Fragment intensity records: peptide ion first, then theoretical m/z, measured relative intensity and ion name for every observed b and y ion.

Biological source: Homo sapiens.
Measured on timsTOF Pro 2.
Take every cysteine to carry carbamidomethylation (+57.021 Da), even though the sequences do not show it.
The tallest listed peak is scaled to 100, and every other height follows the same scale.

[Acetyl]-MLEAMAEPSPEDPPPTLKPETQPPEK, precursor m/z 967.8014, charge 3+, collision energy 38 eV
416.185   32 = b3
470.261   36 = y4
487.222   35 = b4
618.263   36 = b5
689.300   16 = b6
779.927   55 = y14(2+)
818.342   55 = b7
994.005   68 = y18(2+)
1042.531   100 = y19(2+)
1107.052   61 = y20(2+)

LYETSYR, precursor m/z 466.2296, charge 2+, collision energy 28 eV
277.155   13 = b2
406.197   10 = b3
425.214   8 = y3
507.245   16 = b4
526.262   69 = y4
594.277   4 = b5
655.305   100 = y5
818.368   33 = y6

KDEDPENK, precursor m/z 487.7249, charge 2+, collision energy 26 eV
244.129   65 = b2
261.156   56 = y2
373.172   59 = b3
390.198   34 = y3
487.251   100 = y4
488.199   66 = b4
585.251   15 = b5
602.278   71 = y5
714.294   57 = b6
731.321   60 = y6
828.337   15 = b7
846.348   43 = y7

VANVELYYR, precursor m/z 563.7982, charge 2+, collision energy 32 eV
285.156   16 = b3
338.182   16 = y2
384.224   10 = b4
501.246   32 = y3
513.267   6 = b5
614.330   59 = y4
626.351   7 = b6
743.372   100 = y5
842.441   27 = y6
956.484   14 = y7
1027.521   21 = y8